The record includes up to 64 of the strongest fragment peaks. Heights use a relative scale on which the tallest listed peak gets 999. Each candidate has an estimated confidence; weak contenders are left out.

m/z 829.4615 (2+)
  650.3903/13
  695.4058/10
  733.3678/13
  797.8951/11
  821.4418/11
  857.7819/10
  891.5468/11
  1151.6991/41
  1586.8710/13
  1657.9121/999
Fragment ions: {"1586.8710": "y(13)", "1657.9121": "parent"}
Best candidate: ASMAFLQK(hib)HLGLQK
Estimated probability: 20%
Alternatives: ASMAFLQKHLGLQK(hib) (prob. 15%)

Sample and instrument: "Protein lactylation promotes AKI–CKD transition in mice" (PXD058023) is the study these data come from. Sample from Mus musculus. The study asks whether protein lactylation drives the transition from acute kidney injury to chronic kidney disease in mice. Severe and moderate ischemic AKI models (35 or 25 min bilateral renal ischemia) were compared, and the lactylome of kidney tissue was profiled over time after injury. Recorded for this sample: material: kidney. Proteins were proteolysed with trypsin. Tandem mass spectra were obtained on timsTOF Pro. These are deconvoluted peaks, so an ion of higher charge, the precursor included, can appear at its 1+ m/z.